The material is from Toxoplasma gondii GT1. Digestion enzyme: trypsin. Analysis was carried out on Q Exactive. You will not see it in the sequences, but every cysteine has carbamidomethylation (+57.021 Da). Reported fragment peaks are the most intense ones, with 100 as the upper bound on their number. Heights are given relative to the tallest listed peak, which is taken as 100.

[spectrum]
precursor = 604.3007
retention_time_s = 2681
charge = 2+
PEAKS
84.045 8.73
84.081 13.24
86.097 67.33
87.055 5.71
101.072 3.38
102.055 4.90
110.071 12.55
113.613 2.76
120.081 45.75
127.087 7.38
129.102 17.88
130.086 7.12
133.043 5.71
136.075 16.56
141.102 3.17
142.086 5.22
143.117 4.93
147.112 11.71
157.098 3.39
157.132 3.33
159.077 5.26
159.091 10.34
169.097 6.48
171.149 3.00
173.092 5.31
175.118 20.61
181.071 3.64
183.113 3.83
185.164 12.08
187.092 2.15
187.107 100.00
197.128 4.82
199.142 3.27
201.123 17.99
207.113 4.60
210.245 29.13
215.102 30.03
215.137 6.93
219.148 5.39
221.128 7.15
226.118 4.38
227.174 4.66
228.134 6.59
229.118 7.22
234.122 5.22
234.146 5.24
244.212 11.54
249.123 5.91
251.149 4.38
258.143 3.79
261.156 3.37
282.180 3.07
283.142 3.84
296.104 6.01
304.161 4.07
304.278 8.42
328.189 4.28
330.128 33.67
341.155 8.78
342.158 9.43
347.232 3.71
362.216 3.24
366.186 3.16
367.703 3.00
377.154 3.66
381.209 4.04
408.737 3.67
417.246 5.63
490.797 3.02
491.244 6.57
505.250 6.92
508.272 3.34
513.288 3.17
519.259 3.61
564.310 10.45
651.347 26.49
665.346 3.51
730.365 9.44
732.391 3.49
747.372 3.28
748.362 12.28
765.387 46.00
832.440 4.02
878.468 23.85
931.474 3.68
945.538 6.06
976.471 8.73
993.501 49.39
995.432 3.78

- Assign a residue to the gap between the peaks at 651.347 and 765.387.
  Peak-to-peak difference 114.040; matches asparagine (N), residue mass 114.043.

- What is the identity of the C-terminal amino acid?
  R, that is, arginine.

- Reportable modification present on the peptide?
  Negative.

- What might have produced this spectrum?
  DVDLNSFLER
Confidence in the match: firm

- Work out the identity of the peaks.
  187.107 a2, 86.097 immonium L/I, 993.501 y8, 765.387 y6, 120.081 immonium F, 330.128 b3, 215.102 b2, 651.347 y5, 878.468 y7, 175.118 y1, 201.123 int DL-CO, 748.362 y6-NH3, 564.310 y4, 84.045 immonium E-H2O, 976.471 y8-NH3, 229.118 int DL, 228.134 int LN, 87.055 immonium N, 417.246 y3, 102.055 immonium E, 304.161 y2, 747.372 y6-H2O